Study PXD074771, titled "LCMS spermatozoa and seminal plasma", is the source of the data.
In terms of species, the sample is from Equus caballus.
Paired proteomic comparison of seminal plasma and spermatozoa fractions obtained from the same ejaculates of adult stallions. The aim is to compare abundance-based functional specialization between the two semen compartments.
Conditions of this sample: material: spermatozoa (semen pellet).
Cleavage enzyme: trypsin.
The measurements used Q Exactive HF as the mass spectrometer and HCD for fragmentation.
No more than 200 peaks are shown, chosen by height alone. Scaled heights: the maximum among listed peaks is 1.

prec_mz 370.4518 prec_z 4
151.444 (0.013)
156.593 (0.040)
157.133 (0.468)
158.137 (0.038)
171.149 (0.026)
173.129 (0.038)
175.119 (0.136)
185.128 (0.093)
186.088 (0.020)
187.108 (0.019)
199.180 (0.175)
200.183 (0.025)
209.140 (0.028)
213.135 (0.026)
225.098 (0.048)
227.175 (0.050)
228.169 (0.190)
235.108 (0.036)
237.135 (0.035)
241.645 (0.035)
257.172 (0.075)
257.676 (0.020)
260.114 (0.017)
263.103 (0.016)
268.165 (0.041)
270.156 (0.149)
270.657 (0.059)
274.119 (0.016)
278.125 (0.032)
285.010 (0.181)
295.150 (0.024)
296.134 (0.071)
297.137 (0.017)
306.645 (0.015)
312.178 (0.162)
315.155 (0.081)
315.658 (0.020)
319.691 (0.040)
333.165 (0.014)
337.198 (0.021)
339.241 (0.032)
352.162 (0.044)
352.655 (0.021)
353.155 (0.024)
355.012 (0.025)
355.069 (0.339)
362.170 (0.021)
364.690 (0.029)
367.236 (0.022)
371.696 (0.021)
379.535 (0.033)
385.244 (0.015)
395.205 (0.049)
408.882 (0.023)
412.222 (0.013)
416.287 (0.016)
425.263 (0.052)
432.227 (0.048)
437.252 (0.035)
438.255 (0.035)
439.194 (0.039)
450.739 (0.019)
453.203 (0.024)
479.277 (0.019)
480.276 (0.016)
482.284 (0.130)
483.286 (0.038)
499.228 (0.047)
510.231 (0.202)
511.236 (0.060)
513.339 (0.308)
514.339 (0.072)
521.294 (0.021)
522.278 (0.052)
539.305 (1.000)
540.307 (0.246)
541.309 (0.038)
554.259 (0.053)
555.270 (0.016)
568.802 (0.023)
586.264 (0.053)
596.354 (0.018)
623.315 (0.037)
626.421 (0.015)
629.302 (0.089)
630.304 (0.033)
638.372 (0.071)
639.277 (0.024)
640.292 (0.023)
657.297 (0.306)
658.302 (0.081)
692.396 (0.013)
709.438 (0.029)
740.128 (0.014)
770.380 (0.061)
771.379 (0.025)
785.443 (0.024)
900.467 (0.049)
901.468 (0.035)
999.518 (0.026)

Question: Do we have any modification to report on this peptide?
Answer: No.

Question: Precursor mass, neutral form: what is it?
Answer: Taking the proton mass 1.00728 off the m/z and then multiplying by 4 gives 1477.778 Da.

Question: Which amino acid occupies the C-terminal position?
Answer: R, that is, arginine.

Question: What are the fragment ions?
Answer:
mz,ion
156.59,y2++
157.13,a2
158.14,a2 M+1
175.12,y1
185.13,b2
209.14,int HV-CO
213.14,y3++
225.10,int SH
228.17,a3
235.11,int DF-CO
237.14,int HV
241.65,y4++
263.10,int DF
270.16,y5++
270.66,y5++ M+1
278.13,int ASH-H2O
295.15,y2-NH3
296.13,int ASH
297.14,int ASH M+1
312.18,y2
319.69,y6++
352.16,int HVD
362.17,int VDF
379.54,y10+++
395.21,int ASHV
425.26,y3
432.23,y12+++
439.19,int SHVD
450.74,y8++
482.28,y4
483.29,y4 M+1
499.23,int HVDF
522.28,y5-NH3
539.31,y5
540.31,y5 M+1
541.31,y5 M+2
568.80,y10++
638.37,y6
785.44,y7
900.47,y8
901.47,y8 M+1

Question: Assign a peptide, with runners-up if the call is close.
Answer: ALASHVDFVGGLHR
Certainty: 0.99

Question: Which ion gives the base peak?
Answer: Assignment for m/z 539.305: y5, i.e. the last 5 residues (GGLHR), charge 1+.

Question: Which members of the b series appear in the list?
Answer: b2.